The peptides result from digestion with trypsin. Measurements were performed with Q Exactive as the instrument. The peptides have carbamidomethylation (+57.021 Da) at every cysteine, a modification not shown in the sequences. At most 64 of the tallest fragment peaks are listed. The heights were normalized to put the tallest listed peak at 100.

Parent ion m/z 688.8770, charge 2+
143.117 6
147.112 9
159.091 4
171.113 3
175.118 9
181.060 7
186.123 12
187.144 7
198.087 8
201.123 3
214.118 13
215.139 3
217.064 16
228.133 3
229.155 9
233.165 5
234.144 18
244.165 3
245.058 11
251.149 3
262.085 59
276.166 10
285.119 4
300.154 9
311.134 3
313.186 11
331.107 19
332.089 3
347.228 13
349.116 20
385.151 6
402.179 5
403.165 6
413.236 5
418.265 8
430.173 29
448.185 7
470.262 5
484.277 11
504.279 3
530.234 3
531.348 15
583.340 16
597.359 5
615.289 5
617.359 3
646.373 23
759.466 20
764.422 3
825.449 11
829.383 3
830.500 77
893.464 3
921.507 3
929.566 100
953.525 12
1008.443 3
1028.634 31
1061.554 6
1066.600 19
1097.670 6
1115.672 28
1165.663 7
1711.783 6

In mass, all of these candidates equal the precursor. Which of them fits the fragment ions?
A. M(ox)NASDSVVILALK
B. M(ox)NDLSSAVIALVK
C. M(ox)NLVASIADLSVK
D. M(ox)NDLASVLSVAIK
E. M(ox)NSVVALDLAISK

Final answer: E, M(ox)NSVVALDLAISK.

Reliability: 0.99
Fragment annotation:
- 147.112: y1
- 234.144: y2
- 347.228: y3
- 418.265: y4
- 531.348: y5
- 646.373: y6
- 759.466: y7
- 830.500: y8
- 929.566: y9
- 1028.634: y10
- 1115.672: y11
- 262.085: b2
- 349.116: b3
- 448.185: b4
- 198.087: b2-CH4SO
- 245.058: b2-NH3
- 285.119: b3-CH4SO
- 331.107: b3-H2O
- 332.089: b3-NH3
- 430.173: b4-H2O
- 143.117: int(VA-CO)
- 171.113: int(VA)
- 201.123: int(IS)
- 300.154: int(ALD)
- 413.236: int(ALDL)